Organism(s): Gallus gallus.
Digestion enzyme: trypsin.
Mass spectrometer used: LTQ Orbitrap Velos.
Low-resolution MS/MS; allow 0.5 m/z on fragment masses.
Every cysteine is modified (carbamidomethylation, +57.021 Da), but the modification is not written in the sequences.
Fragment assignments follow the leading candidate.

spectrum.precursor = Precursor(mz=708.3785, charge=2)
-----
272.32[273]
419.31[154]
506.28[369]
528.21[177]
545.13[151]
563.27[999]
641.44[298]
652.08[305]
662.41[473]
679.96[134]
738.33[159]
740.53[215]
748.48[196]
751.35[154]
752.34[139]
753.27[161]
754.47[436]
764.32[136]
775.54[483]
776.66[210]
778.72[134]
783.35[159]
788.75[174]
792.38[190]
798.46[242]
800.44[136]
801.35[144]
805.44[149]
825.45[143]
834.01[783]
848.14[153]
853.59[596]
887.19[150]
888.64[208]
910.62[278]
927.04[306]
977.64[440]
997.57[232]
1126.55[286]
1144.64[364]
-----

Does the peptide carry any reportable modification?
Yes, this peptide carries oxidation on M11.

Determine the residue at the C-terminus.
Arginine (R)

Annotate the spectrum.
y2 +PR	272.32
y3 +M(+15.99)	419.31
y4 +S	506.28
y5 +G	563.27
y6 +V	662.41
y7 +L	775.54
y8 +I	888.64
b6	641.44
b7 +L	754.47
b8 +V	853.59
b9 +G	910.62
b10 +S	997.57
b11 +M(+15.99)	1144.64
y7 isotope	776.66

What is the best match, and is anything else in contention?
DLDIAILVGSM(+15.99)PR, secure, 99%

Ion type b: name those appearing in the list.
b6, b7, b8, b9, b10 and b11.

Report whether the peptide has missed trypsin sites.
Missed sites: 0.

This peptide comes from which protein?
Malate dehydrogenase, cytoplasmic (MDH1, Q5ZME2), residues 80 to 92.

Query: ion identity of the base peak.
That's y5 at m/z 563.27, in other words the last 5 residues (GSMPR), charge 1+.